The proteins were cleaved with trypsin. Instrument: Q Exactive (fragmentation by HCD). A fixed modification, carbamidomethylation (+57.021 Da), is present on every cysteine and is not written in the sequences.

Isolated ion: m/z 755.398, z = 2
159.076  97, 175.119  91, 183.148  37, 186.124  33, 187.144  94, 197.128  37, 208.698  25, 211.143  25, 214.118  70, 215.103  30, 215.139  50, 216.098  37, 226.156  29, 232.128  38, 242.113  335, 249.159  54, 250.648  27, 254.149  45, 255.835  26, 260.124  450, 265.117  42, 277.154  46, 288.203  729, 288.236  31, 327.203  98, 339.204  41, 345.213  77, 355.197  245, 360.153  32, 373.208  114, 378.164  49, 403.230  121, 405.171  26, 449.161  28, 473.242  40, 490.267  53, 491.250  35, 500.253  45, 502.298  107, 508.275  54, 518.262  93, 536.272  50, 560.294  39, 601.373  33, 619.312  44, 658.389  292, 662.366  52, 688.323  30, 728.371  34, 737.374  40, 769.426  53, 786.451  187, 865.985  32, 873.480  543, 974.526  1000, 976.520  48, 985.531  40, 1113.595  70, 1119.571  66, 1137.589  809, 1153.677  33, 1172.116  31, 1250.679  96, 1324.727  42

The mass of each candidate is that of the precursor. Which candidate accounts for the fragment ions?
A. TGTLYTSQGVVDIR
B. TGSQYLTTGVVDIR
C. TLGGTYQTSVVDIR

Option: A; peptide: TGTLYTSQGVVDIR. Matched b and y ions per candidate: 15 for A, 7 for B and 6 for C.

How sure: 0.99
Annotation: 175.119 (y1) | 288.203 (y2) | 403.230 (y3) | 502.298 (y4) | 601.373 (y5) | 658.389 (y6) | 786.451 (y7) | 873.480 (y8) | 974.526 (y9) | 1137.589 (y10) | 1250.679 (y11) | 159.076 (b2) | 260.124 (b3) | 373.208 (b4) | 536.272 (b5) | 769.426 (y7-NH3) | 1119.571 (y10-H2O) | 560.294 (y10-H2O++) | 242.113 (b3-H2O) | 355.197 (b4-H2O) | 518.262 (b5-H2O) | 619.312 (b6-H2O) | 232.128 (a3) | 345.213 (a4) | 508.275 (a5) | 187.144 (int TL-CO) | 197.128 (int TL-H2O) | 215.103 (int VD) | 215.139 (int TL) | 216.098 (int SQ) | 249.159 (int LY-CO) | 265.117 (int YT) | 277.154 (int LY)